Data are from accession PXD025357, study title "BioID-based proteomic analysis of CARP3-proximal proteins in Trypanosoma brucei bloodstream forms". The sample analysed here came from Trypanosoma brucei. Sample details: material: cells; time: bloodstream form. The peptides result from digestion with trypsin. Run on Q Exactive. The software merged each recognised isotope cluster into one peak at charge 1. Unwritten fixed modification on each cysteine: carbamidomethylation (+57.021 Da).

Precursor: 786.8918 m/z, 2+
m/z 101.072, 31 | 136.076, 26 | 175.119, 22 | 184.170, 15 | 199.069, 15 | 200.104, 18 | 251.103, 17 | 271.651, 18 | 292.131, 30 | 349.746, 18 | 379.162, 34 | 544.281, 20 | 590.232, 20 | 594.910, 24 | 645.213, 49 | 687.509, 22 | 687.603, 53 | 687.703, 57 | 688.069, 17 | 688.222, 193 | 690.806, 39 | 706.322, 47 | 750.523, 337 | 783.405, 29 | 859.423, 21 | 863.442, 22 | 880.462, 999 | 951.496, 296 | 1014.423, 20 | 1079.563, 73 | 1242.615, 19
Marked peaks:
101.072 → Imm-Q
136.076 → Imm-Y
175.119 → y1
200.104 → internal-QA
251.103 → internal-SY
379.162 → internal-SYQ
544.281 → y5
783.405 → y8
863.442 → y9-NH3
880.462 → y9
951.496 → y10
1079.563 → y11
1242.615 → y12
Putative peptide: SGVSYQAPPAAGPQSR
Confidence: 90%
Not ruled out: n/a
Theoretical neutral mass: 1571.7692 Da
Precursor mass error: -0.1 ppm
Matched intensity: 62%
Cleavages seen: 7 of 15
Protein match: Vesicle transport v-SNARE N-terminal domain-containing protein (Tb08.28L1.630, Q57YW6)
Protein positions: 34-49